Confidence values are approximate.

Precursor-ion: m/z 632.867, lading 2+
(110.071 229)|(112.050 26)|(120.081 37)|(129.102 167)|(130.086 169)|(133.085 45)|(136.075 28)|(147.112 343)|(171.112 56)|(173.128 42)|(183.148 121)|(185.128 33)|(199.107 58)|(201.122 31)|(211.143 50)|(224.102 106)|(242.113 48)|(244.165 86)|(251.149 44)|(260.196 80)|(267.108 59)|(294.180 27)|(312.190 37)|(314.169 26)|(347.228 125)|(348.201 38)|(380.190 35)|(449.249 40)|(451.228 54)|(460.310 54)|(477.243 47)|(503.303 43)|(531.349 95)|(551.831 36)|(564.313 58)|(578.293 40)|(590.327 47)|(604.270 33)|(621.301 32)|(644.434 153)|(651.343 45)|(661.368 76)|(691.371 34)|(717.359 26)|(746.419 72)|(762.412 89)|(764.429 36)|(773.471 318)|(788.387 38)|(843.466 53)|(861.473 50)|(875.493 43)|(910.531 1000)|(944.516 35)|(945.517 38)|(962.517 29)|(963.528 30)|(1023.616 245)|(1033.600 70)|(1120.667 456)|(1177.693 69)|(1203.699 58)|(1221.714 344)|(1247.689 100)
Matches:
- (carb)-TPLHEIALSIK [90%]
PTMs: carbamylation on the N-terminus
Calculated monoisotopic mass: 1263.7187 Da
Backbone bonds with an ion: 10 of 10
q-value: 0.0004
Taxon: Homo sapiens
Neutral mass: 1263.719 Da
Peaks accounted for:
m/z 110.071: Imm-H
m/z 129.102: y1-H2O
m/z 130.086: y1-NH3
m/z 147.112: y1
m/z 173.128: int(LS-CO)
m/z 183.148: int(PL-CO)
m/z 185.128: int(IA)
m/z 201.122: int(LS)
m/z 211.143: int(PL)
m/z 224.102: b2-H2O
m/z 242.113: b2
m/z 251.149: int(LH)
m/z 260.196: y2
m/z 267.108: int(HE)
m/z 314.169: int(EIA)
m/z 347.228: y3
m/z 348.201: int(PLH)
m/z 380.190: int(LHE)
m/z 451.228: int(HEIA)
m/z 460.310: y4
m/z 477.243: int(PLHE)
m/z 503.303: y9-H2O++
m/z 531.349: y5
m/z 551.831: y10-H2O++
m/z 590.327: int(PLHEI)
m/z 621.301: b5
m/z 644.434: y6
m/z 661.368: int(PLHEIA)
m/z 773.471: y7
m/z 910.531: y8
m/z 1023.616: y9
m/z 1120.667: y10

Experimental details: Origin (species): Homo sapiens. Recorded for this sample: strain: peripheral blood mononuclear cells; material: whole cell lysate; extract: affinity pull-down on immobilised UNC0965 (biotinylated UNC0638). The proteins had been digested by trypsin. MS/MS acquired on Q Exactive. Where isotope peaks gave a fragment's charge, it was converted to its singly charged m/z.